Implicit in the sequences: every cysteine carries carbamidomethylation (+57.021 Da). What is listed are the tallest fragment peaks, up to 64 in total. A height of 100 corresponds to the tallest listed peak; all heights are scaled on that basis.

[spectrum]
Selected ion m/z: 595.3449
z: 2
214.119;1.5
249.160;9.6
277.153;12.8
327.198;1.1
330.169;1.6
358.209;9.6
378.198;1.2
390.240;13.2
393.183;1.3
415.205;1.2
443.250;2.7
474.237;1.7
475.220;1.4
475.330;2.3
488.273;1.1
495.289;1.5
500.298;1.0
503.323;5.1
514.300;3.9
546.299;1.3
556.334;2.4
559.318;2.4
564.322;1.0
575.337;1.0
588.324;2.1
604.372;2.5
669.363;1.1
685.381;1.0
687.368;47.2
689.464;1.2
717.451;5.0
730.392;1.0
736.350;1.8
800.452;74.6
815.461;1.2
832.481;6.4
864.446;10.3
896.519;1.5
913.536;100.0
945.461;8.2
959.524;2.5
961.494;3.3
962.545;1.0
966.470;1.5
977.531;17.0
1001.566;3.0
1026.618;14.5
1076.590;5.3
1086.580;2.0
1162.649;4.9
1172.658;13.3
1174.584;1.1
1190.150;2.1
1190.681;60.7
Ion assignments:
y3 +PNK	358.209
y5 +K[hydroxyisobutyryl]D	687.368
y6 +L	800.452
y7 +I	913.536
y8 +L	1026.618
b2 +YL	277.153
b3 +I	390.240
b4 +L	503.323
b5 +K[hydroxyisobutyryl]	717.451
b6 +D	832.481
y5-H2O	669.363
b6-NH3	815.461
a2	249.160
a4	475.330
a5	689.464
int K[hydroxyisobutyryl]D	330.169
int LK[hydroxyisobutyryl]D	443.250
int ILK[hydroxyisobutyryl]D	556.334
Peptide: YLILK[hydroxyisobutyryl]DPNK
Certainty: 90%
Other candidates: -
Mods: hydroxyisobutyrylation on K5
Formula: C56H92N12O16
Error: -0.1 ppm
Share of listed intensity explained: 65%
Backbone bonds with an ion: 6 of 8
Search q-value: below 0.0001
Protein: Eukaryotic translation initiation factor 3 subunit D (Eif3d, O70194)
Neutral mass: 1188.675 Da
Residues whose order the peaks leave open: P7-K9

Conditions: Sample organism: Mus musculus. Experimental condition: material: kidney. Enzyme: trypsin. Measured on timsTOF Pro. The software merged each recognised isotope cluster into one peak at charge 1.